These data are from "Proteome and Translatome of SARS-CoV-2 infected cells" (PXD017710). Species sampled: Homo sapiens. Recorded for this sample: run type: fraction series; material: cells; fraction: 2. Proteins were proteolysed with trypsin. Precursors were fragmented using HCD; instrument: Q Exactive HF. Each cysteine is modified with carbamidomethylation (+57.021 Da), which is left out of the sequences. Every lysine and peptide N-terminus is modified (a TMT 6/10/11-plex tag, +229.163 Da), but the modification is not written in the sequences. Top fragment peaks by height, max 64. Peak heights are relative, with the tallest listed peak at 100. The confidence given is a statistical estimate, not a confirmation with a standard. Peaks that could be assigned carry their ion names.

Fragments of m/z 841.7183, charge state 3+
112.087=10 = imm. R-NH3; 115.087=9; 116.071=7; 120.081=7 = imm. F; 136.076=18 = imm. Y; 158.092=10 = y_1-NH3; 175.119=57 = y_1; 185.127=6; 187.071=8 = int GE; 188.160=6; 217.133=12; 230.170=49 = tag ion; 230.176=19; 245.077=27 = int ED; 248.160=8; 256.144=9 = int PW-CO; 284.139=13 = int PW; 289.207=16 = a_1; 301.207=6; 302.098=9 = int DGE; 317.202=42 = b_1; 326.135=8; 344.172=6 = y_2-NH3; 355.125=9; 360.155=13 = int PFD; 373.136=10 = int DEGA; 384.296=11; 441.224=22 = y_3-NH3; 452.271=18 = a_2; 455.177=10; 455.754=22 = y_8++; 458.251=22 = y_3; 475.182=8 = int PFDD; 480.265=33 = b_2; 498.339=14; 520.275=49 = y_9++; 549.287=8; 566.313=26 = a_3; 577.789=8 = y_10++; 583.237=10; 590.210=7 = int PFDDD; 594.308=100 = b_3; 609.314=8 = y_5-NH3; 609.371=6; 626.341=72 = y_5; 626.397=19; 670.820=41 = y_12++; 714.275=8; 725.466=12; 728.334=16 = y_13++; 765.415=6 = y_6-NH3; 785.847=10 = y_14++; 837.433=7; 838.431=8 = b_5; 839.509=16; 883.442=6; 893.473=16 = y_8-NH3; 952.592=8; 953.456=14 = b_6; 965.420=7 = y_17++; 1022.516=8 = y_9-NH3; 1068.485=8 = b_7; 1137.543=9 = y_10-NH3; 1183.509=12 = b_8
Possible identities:
1. SYNPFDDDGEDEGARPAPWR, probability 99%
Molecular formula: C107[13C]4H156N29[15N]O38
Calculated monoisotopic mass: 2522.1301 Da
Cleavages seen: 13 of 19
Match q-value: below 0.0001
Protein: Synaptosomal-associated protein 29 (SNAP29, O95721)
Observed mass: 2522.133 Da